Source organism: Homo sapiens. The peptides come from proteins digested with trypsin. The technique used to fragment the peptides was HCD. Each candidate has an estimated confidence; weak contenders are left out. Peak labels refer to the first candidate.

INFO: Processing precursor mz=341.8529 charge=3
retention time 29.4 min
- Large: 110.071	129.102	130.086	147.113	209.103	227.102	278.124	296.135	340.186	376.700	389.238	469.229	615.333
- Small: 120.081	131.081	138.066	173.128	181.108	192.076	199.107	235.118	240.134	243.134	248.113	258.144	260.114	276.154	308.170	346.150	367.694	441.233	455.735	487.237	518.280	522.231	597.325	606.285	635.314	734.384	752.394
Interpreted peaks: 147.113 [y1 +K] | 276.154 [y2 +E] | 389.238 [y3 +L] | 518.280 [y4 +E] | 615.333 [y5 +P] | 308.170 [y5(2+)] | 752.394 [y6 +H] | 376.700 [y6(2+)] | 455.735 [y8(2+) +SA] | 635.314 [b6] | 129.102 [y1-H2O] | 130.086 [y1-NH3] | 258.144 [y2-H2O] | 597.325 [y5-H2O] | 734.384 [y6-H2O] | 367.694 [y6-H2O(2+)] | 173.128 [a2] | 181.108 [AH-CO internal] | 199.107 [PE-CO internal] | 209.103 [AH internal] | 227.102 [PE internal] | 235.118 [HP internal] | 243.134 [EL internal] | 278.124 [SAH-H2O internal] | 296.135 [SAH internal] | 340.186 [PEL internal] | 469.229 [PELE internal] | 110.071 [imm. H]
Proposed peptide: LSAHPELEK 0.99
PTMs: none
Elemental formula: C45H74N12O15
Calculated mass: 1022.5397 Da
Precursor error: -2.7 ppm
Explained intensity: 87%
Source protein: Olfactory receptor 2S2 (OR2S2, Q9NQN1)
Residues: 18-26
Observed mass: 1022.537 Da